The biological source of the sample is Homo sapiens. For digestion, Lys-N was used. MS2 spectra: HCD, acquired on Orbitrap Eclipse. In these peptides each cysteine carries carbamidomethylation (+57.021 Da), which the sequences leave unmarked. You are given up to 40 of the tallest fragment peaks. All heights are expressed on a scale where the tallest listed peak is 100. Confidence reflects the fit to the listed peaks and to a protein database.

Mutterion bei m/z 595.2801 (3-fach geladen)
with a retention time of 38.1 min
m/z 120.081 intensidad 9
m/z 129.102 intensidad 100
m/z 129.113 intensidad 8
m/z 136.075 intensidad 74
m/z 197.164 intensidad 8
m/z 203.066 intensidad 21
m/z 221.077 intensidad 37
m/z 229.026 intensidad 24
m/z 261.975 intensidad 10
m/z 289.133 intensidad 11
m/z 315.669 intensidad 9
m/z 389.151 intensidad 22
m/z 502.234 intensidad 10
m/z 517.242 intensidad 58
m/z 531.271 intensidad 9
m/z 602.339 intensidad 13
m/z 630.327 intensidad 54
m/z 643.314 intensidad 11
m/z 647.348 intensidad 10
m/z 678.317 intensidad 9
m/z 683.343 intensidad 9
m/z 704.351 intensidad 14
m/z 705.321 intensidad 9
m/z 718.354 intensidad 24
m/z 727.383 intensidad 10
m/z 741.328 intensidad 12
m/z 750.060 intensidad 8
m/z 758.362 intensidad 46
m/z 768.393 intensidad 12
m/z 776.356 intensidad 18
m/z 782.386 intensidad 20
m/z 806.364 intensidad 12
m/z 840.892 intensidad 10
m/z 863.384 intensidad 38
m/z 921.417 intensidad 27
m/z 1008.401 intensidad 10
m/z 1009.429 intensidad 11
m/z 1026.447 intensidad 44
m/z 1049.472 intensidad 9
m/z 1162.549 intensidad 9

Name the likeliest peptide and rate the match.
KCEVLQYSAREAQDS (99%)

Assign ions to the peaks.
imm(R) = 129.113 | imm(Y) = 136.075 | y2-H2O = 203.066 | y2 = 221.077 | b2 = 289.133 | b5++ = 315.669 | internal-CEV = 389.151 | internal-CEVL = 502.234 | b4 = 517.242 | b5 = 630.327 | y6 = 705.321 | b12++ = 718.354 | y7 = 776.356 | b13++ = 782.386 | y8 = 863.384 | y9-NH3 = 1009.429 | y9 = 1026.447

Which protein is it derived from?
NADH dehydrogenase [ubiquinone] 1 alpha subcomplex subunit 10, mitochondrial (NDUFA10, O95299), residues 252 to 266.